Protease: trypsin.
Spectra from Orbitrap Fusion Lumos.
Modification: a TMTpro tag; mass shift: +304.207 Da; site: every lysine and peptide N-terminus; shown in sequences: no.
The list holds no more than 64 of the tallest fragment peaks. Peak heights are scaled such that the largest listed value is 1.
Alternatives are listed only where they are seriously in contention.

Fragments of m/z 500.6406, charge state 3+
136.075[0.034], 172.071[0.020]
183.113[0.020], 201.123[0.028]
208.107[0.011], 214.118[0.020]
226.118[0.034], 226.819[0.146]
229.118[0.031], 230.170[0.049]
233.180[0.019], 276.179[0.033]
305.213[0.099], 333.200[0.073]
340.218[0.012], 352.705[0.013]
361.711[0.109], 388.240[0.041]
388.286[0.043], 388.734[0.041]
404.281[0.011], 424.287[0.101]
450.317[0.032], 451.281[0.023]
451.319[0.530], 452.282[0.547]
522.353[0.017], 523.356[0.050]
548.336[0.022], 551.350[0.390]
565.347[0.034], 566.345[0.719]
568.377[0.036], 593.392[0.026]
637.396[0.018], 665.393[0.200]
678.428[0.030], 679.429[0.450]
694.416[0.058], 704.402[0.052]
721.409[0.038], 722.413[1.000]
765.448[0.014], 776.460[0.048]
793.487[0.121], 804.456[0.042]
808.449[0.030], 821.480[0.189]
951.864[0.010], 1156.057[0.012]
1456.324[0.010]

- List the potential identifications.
  FVNGVLDK
Reliability: 99%

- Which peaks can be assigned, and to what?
  - 451.319: y1
- 566.345: y2
- 679.429: y3
- 340.218: y3++
- 452.282: b1
- 551.350: b2
- 665.393: b3
- 722.413: b4
- 821.480: b5
- 548.336: y2-H2O
- 704.402: b4-H2O
- 804.456: b5-NH3
- 424.287: a1
- 523.356: a2
- 637.396: a3
- 694.416: a4
- 793.487: a5
- 172.071: internal NG
- 201.123: internal LD-CO
- 214.118: internal VN
- 229.118: internal LD
- 305.213: cleaved tag

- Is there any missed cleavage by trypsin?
  None were missed.

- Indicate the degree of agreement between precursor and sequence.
  Computed m/z 500.6408, giving -0.3 ppm error.